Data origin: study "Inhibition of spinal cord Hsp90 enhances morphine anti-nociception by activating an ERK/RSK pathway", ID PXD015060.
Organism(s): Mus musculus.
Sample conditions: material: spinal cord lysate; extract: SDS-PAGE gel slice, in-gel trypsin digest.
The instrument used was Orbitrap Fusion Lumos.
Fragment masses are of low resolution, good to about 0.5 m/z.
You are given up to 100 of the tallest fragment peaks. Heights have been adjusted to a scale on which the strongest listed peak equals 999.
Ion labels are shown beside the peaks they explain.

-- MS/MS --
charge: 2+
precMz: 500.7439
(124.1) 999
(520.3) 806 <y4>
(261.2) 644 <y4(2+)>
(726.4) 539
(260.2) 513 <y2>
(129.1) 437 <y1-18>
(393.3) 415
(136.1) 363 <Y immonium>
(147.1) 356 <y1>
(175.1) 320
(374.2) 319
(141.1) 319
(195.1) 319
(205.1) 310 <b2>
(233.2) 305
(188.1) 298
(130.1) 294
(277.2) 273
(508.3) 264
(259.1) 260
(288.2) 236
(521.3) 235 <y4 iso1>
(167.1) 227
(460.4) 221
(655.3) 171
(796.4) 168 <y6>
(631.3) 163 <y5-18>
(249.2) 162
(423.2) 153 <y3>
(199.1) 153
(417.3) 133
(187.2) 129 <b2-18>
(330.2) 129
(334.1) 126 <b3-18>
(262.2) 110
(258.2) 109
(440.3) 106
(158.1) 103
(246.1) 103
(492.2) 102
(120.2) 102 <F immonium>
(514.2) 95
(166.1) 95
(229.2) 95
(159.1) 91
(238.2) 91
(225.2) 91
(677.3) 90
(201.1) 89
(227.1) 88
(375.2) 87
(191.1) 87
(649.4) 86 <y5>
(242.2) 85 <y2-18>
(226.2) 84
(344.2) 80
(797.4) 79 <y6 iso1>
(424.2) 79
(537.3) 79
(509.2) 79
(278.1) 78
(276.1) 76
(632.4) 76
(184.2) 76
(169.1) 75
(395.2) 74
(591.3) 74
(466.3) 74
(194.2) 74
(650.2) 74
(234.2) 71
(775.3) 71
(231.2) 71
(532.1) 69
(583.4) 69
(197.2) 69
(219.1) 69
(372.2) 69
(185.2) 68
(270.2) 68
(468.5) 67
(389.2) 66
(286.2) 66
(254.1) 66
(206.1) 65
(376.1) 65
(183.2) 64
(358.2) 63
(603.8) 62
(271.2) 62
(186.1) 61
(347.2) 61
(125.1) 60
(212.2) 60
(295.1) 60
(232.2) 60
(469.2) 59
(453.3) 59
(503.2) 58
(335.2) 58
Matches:
1. GM[Oxidation]FEPYLK | 0.99
Modified residues: oxidation on M2
Formula: C47H69N9O13S
Theoretical neutral mass: 999.4736 Da
Precursor mass error: -0.3 ppm
Explained intensity: 30%
Observed mass: 999.473 Da
Order not fixed by the main ion series: G1-M2